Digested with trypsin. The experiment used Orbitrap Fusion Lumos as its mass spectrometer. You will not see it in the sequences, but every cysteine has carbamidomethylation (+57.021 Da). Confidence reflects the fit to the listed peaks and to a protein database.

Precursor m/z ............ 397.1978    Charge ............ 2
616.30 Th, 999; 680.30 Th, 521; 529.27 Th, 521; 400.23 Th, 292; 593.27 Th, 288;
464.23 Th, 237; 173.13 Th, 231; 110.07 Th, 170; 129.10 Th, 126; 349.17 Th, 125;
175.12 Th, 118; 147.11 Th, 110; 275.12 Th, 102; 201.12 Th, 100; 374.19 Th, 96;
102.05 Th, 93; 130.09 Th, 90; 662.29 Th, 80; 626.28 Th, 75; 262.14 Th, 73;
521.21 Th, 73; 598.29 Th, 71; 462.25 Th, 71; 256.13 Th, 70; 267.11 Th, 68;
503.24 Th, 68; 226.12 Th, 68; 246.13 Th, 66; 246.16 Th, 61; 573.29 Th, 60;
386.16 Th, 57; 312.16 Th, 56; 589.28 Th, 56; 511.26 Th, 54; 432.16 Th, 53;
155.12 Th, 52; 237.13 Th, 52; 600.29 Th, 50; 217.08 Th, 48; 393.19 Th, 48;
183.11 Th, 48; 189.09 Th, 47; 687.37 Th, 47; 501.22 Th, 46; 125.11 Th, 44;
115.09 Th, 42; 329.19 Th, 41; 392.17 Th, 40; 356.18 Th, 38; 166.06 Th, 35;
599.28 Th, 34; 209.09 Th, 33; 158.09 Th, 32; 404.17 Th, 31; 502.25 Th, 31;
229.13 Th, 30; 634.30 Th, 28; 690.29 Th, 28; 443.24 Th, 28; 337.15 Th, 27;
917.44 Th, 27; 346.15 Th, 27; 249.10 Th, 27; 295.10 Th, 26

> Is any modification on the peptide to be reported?
Yes, the peptide has oxidation on M5.

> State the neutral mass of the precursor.
From (m/z − 1.00728) × 2 we get 792.381 Da.

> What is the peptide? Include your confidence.
LSEAM[Oxidation]AR (confidence 99%)

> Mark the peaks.
175.12 y_1, 246.16 y_2, 393.19 y_3, 464.23 y_4, 593.27 y_5, 680.30 y_6, 201.12 b_2, 158.09 y_1-NH3, 229.13 y_2-NH3, 329.19 y_3-CH4SO, 400.23 y_4-CH4SO, 529.27 y_5-CH4SO, 616.30 y_6-CH4SO, 662.29 y_6-H2O, 183.11 b_2-H2O, 173.13 a_2, 102.05 imm E

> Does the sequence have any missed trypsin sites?
No site was missed.

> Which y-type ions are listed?
y1, y2, y3, y4, y5 and y6.